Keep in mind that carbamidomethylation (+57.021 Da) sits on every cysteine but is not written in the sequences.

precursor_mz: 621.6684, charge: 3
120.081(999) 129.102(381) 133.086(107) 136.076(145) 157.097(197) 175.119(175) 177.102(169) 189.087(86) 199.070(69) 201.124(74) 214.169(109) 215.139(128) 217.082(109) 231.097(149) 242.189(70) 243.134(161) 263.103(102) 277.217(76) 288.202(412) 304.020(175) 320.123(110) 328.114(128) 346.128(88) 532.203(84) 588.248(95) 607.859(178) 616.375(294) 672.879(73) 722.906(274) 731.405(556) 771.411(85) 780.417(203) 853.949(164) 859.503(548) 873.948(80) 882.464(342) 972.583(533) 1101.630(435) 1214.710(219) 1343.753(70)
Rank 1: VGFDTELELKDTLNIR
Probability correct: 99%
Also possible: -
Molecular formula: C82H135N21O28 | Calculated mass: 1861.9785 Da | Precursor mass error: +2.6 ppm | Share of listed intensity explained: 84% | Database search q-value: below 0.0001 | Source protein: Thioredoxin (trxA_1, A0AAI8MKH7) | Position in protein: 54-69 | Taxon: Helicobacter cinaedi | Order taken from the database: T12-N14
Explained peaks:
120.081 imm F
129.102 a2
157.097 b2
175.119 y1
189.087 internal-DT-CO
199.070 internal-DT-H2O
215.139 internal-TL
217.082 internal-DT
231.097 internal-TE
242.189 internal-LK
243.134 internal-EL
263.103 internal-FD
288.202 y2
320.123 internal-GFD
607.859 y10²⁺
616.375 y5
722.906 y12²⁺
731.405 y6
771.411 y13-H2O²⁺
780.417 y13²⁺
853.949 y14²⁺
859.503 y7
873.948 y15-NH3²⁺
882.464 y15²⁺
972.583 y8
1101.630 y9
1214.710 y10
1343.753 y11

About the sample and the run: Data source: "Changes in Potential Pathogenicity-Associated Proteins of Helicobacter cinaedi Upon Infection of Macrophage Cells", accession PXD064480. The analysed material came from Helicobacter cinaedi CCUG 18818 = ATCC BAA-847. Sample details: strain: ATCC BAA-847. Proteolytic enzyme: trypsin. The instrument used was Q Exactive HF.